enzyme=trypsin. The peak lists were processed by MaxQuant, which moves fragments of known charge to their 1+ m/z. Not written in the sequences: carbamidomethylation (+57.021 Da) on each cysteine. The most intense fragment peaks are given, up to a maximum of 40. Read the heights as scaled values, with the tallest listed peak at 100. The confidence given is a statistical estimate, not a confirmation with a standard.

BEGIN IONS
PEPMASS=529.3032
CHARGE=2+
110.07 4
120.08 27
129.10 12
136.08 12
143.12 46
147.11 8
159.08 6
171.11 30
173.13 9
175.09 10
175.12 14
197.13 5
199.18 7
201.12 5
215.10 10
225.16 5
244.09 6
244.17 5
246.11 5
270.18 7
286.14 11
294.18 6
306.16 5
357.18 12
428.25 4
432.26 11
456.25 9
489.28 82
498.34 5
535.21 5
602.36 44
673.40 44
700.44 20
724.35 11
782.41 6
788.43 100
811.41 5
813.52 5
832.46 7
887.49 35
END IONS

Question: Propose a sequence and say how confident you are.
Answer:
#1 GLVDAIGGLSR (secure)

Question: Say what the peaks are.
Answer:
* 788.43 = y_8
* 489.28 = y_5
* 143.12 = a_2
* 602.36 = y_6
* 673.40 = y_7
* 887.49 = y_9
* 171.11 = b_2
* 175.12 = y_1
* 357.18 = internal DAIG
* 432.26 = y_4
* 286.14 = internal VDA
* 215.10 = internal VD
* 456.25 = b_5
* 173.13 = internal LS-CO
* 270.18 = b_3
* 201.12 = internal LS
* 428.25 = a_5

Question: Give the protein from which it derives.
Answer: Serine protease SPPA, chloroplastic isoform X2 (LOC104235361, A0A1U7X5M3, Nicotiana sylvestris), residues 591 to 601 (other genes whose proteins hold it: 2).